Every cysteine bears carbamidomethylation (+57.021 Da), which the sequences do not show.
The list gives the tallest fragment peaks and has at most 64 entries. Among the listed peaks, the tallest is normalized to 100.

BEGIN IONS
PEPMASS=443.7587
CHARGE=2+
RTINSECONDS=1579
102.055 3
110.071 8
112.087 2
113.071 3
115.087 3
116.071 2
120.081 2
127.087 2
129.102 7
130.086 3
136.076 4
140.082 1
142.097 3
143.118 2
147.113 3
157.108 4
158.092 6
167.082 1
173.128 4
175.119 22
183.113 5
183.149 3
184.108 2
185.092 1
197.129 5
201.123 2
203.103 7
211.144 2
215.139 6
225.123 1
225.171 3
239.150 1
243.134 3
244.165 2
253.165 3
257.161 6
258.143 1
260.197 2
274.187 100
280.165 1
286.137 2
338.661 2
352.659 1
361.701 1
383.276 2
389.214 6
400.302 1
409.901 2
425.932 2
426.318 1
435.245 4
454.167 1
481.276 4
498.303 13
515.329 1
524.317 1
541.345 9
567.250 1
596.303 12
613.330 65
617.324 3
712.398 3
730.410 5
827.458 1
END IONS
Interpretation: RLIDDVR
Reliability: firm, 99%
Modifications: none | Chemical formula: C37H67N13O12 | Calculated mass: 885.5032 Da | Precursor error: -0.4 ppm | Explained intensity: 67% | Backbone bonds with an ion: 6 of 6 | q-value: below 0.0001 | Observed mass: 885.503 Da | Residues the ladder does not order: none
Assigned peaks: 112.087 imm. R-NH3, 157.108 y1-H2O, 158.092 y1-NH3, 175.119 y1, 253.165 b2-NH3, 257.161 y2-NH3, 274.187 y2, 383.276 b3, 389.214 y3, 435.245 precursor-NH3++, 481.276 b4-NH3, 498.303 b4, 596.303 b5-NH3, 613.330 b5, 617.324 y5, 712.398 b6, 730.410 y6

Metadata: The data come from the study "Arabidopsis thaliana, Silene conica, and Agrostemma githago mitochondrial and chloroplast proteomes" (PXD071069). The study asks how loss of mitochondrial tRNA and ribosomal protein genes has reshaped the mitochondrial translation machinery, by comparing proteomes of purified mitochondria, purified chloroplasts and total leaf tissue across flowering plants with different mitochondrial gene content. Two biological replicates were taken per species and sample type. This subset holds the Arabidopsis thaliana purified chloroplast replicates. Recorded for this sample: organism: Arabidopsis thaliana; strain: Col-0; material: purified chloroplasts from rosette leaves; time: about 9 weeks after sowing; medium: potting mix, short day (10 h light); extract: PreOmics iST lysis, S-trap tryptic digest. The protein sample was treated with trypsin for digestion. Instrument used: Q Exactive HF. Fragmentation used: HCD.